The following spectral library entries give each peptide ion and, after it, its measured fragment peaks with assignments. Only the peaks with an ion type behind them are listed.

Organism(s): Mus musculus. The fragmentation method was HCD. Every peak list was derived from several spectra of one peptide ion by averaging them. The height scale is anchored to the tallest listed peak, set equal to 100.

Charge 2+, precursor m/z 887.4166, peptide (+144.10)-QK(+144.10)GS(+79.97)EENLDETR
112.087 2 imm(R-NH3)
145.109 7 tag ion
175.119 8 y1
273.169 3 b1
276.167 11 y2
387.200 2 y3-H2O
405.210 10 y3
520.237 2 y4
545.366 3 b2
602.388 2 b3
671.410 3 b4-H3PO4
702.350 4 y11-H3PO4(2+)
730.340 1 y6-NH3
747.364 2 y6
838.430 100 precursor-H3PO4(2+)
876.408 2 y7
929.490 2 b6-H3PO4
1005.450 2 y8
1074.471 2 y9-H3PO4
1131.488 4 y10-H3PO4
1271.645 3 b9-H3PO4
1400.688 2 b10-H3PO4
1403.692 2 y11-H3PO4
Est. probability: 0.99

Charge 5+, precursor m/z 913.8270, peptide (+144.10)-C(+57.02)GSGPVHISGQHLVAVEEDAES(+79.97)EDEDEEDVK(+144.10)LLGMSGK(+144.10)
102.055 10 imm(E)
110.072 35 imm(H)
145.109 14 tag ion
291.216 19 y1
348.237 28 y2
356.110 10 internal EED-H2O
374.120 10 internal EED
420.202 43 b7(2+)
435.270 41 y3
454.556 24 b12(3+)
476.743 17 b8(2+)
492.251 30 b13(3+)
492.585 30 b13(3+) iso1
520.260 11 b9(2+)
525.273 35 b14(3+)
548.953 55 b15(3+)
561.352 17 y8(2+)
566.311 21 y4
581.975 13 b16(3+)
610.886 27 y9(2+)
612.800 14 b11(2+)
613.301 15 b11(2+) iso1
623.332 100 y5
624.988 18 b17(3+)
625.326 27 b17(3+) iso1
681.329 51 b12(2+)
702.335 24 b6
706.346 38 b19(3+)
732.925 10 y11(2+)
736.417 30 y6
737.871 37 b13(2+)
738.373 39 b13(2+) iso1
787.407 55 b14(2+)
797.444 21 y12(2+)
822.925 53 b15(2+)
839.399 14 b7
849.501 15 y7
854.955 33 y13(2+)
872.462 34 b16(2+)
910.480 8 y14-H2O(2+)
910.965 8 y14-NH3(2+)
919.478 24 y14(2+)
936.982 19 b17(2+)
976.990 32 y15(2+)
1001.511 10 b18(2+)
1059.015 30 b19(2+)
1076.022 21 y17-H3PO4(2+)
1094.538 15 b20(2+)
1140.548 16 y18-H3PO4(2+)
Est. probability: 0.99

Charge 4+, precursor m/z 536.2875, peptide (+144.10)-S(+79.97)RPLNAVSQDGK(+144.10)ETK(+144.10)
145.108 6 tag ion
216.098 4 internal SQ
234.609 5 b2(2+)
291.215 11 y1
330.228 3 internal GK(+144.10)
347.709 11 b5-H3PO4(2+)
370.233 5 b2-H3PO4
383.231 13 b6-H3PO4(2+)
396.698 41 b5(2+)
397.258 3 y4(2+)
425.766 100 y5(2+)
432.216 37 b6(2+)
476.280 4 b8-H3PO4(2+)
483.280 15 y6(2+)
511.794 34 precursor-H3PO4(4+)
512.044 36 precursor-H3PO4(4+) iso1
521.306 5 y3
532.032 7 precursor-NH3(4+)
532.282 7 precursor-NH3(4+) iso1
538.794 10 y7-NH3(2+)
547.310 5 y7(2+)
582.318 4 internal PLNAVS
590.825 66 y8(2+)
597.822 8 b10-H3PO4(2+)
598.321 8 b10-H3PO4(2+) iso1
640.359 18 y9(2+)
675.880 8 y10(2+)
694.414 6 b5-H3PO4
732.899 4 y11(2+)
733.402 7 y11(2+) iso1
765.449 11 b6-H3PO4
850.516 4 y5
863.428 4 b6
864.526 6 b7-H3PO4
Est. probability: 0.99

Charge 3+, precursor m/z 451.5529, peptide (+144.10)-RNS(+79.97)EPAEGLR
102.055 13 imm(E)
112.087 10 imm(R-NH3)
141.102 9 internal PA-CO
145.109 12 tag ion
151.109 9 b1(2+)
158.093 16 y1-NH3
169.097 8 internal PA
175.119 48 y1
208.131 12 b2(2+)
242.641 73 b3-H3PO4(2+)
291.630 5 b3(2+)
307.163 100 b4-H3PO4(2+)
321.682 24 y6(2+)
328.199 5 y3-NH3
345.225 38 y3
355.689 25 b5-H3PO4(2+)
396.163 22 b5-NH3(2+)
398.228 4 b2-NH3
404.677 7 b5(2+)
415.254 8 b2
418.894 63 precursor-H3PO4(3+)
455.728 5 b7-H3PO4(2+)
456.252 7 y4-H2O
474.267 39 y4
475.277 8 y4 iso1
484.277 5 b3-H3PO4
545.305 41 y5
613.319 21 b4-H3PO4
624.352 4 y6-H2O
642.358 84 y6
753.388 7 y7-H2O
771.396 5 y7
Est. probability: 0.99

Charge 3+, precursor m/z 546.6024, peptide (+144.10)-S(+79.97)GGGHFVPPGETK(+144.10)
110.071 3 imm(H)
120.081 36 imm(F)
145.106 2 tag ion
291.214 8 y1
310.619 47 b5(2+)
335.164 4 b6-H3PO4(2+)
338.193 40 y5(2+)
381.175 2 internal PPGE
384.153 32 b6(2+)
386.719 100 y6(2+)
392.262 10 y2
433.686 7 b7(2+)
482.213 2 b8(2+)
483.171 2 b4
521.308 4 y3
522.254 18 b5-H3PO4
578.324 16 y4
592.237 2 a5
620.230 28 b5
657.368 2 y5-H2O
669.321 21 b6-H3PO4
675.378 48 y5
739.307 1 a6
754.414 2 y6-H2O
767.297 5 b6
768.390 19 b7-H3PO4
772.431 48 y6
838.375 3 a7
866.366 5 b7
Est. probability: 0.99